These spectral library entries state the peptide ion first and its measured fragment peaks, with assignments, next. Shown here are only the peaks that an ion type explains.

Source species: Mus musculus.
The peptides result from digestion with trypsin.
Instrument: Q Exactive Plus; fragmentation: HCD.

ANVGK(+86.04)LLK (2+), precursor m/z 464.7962
[129.103, 26] = y1-H2O,
[130.087, 21] = y1-NH3,
[147.113, 39] = y1,
[158.093, 12] = a2,
[169.061, 42] = b2-NH3,
[186.088, 100] = b2,
[186.124, 19] = int(NV-CO),
[199.181, 10] = int(LL-CO),
[214.119, 4] = int(NV),
[227.176, 4] = int(LL),
[242.187, 6] = y2-H2O,
[244.166, 5] = int(GK(+86.04)-CO),
[260.197, 36] = y2,
[268.131, 4] = b3-NH3,
[272.161, 51] = int(GK(+86.04)),
[285.157, 4] = b3,
[300.229, 7] = int(K(+86.04)L-CO),
[325.150, 5] = b4-NH3,
[328.224, 5] = int(K(+86.04)L),
[342.179, 3] = b4,
[371.230, 35] = int(VGK(+86.04)),
[373.282, 25] = y3,
[385.246, 44] = int(GK(+86.04)L),
[441.308, 3] = int(K(+86.04)LL),
[484.314, 8] = int(VGK(+86.04)L),
[498.331, 5] = int(GK(+86.04)LL),
[569.404, 3] = y4-H2O,
[587.416, 13] = y4,
[644.436, 93] = y5,
[743.505, 37] = y6,
[840.521, 11] = y7-NH3,
[857.554, 7] = y7
Conf.: 90%